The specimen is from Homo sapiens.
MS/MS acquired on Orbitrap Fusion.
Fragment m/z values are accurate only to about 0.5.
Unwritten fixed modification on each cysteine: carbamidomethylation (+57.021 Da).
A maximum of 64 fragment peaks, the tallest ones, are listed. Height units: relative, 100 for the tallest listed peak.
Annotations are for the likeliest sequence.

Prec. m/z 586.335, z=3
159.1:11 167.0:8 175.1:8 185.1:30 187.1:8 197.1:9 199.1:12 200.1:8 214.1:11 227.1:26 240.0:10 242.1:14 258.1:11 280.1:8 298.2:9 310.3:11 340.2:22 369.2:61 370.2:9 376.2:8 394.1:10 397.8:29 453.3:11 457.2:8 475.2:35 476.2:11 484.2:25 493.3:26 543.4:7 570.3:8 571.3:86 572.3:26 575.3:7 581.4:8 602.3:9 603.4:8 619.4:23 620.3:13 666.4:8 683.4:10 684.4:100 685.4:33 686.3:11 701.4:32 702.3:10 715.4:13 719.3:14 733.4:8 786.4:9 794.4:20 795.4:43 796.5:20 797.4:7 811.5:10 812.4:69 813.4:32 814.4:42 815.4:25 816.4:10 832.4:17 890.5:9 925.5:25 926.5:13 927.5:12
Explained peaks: y1 +R[Label:13C(6)15N(4)] at 185.1 | y2 +L at 298.2 | y3 +A at 369.2 | y4 +D at 484.2 | y5 +S at 571.3 | y6 +L at 684.4 | y7 +Q at 812.4 | y8 +L at 925.5 | y14^2 at 814.4 | y14^3 at 543.4 | b2 +EQ at 258.1 | b3 +K[Label:13C(6)15N(2)] at 394.1 | b4 +V at 493.3 | b6 +PE at 719.3 | b7 +I at 832.4 | y2-H2O at 280.1 | y6-H2O at 666.4 | y7-H2O at 794.4 | y10-H2O^2 at 575.3 | b2-H2O at 240.0 | b3-H2O at 376.2 | b4-H2O at 475.2 | b6-H2O at 701.4 | y3 M+1 at 370.2 | y6 M+1 at 685.4 | y7 M+1 at 813.4 | y8 M+1 at 926.5
Top candidate: EQK[Label:13C(6)15N(2)]VPEILQLSDALR[Label:13C(6)15N(4)]
Confidence: very high
Chemical formula: C64[13C]12H131N15[15N]6O25; Backbone bonds with an ion: 13 of 14